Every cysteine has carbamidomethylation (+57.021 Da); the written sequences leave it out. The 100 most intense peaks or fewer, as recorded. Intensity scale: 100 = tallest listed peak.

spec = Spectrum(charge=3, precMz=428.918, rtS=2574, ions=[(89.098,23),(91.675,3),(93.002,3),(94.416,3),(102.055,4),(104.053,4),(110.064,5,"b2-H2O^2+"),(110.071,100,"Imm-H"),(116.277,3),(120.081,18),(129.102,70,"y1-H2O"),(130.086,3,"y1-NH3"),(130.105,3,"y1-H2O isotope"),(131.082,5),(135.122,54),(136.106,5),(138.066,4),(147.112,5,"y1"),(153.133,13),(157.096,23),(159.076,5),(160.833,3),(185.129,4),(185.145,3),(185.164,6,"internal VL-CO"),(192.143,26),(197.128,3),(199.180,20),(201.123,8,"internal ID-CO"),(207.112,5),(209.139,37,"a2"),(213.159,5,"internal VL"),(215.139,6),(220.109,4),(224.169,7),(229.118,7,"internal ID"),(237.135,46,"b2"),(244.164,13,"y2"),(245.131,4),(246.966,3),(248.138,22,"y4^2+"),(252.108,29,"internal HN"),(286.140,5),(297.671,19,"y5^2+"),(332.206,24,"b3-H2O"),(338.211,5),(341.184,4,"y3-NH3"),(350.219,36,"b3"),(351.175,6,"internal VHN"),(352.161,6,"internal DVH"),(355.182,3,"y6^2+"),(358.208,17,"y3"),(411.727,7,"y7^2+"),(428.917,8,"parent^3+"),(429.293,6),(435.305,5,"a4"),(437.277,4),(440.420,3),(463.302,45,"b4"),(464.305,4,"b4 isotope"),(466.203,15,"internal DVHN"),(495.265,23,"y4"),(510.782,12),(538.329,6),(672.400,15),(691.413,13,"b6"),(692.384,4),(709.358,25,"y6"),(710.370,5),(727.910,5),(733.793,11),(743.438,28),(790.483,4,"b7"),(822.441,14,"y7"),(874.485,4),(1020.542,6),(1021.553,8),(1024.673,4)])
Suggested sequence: HVLLIDVHNPK
Posterior probability: 99%
Not ruled out: n/a
Modifications: none | Molecular formula: C59H97N17O15 | Theoretical neutral mass: 1283.7350 Da | Bond coverage: 9 of 10 | Protein: Peptidyl-prolyl cis-trans isomerase FKBP10 (FKBP10, Q96AY3) | Organism: Homo sapiens | Measured neutral mass: 1283.732 Da | Order taken from the database: H1-V2

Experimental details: Sample organism: Homo sapiens. Fragmentation was carried out by HCD.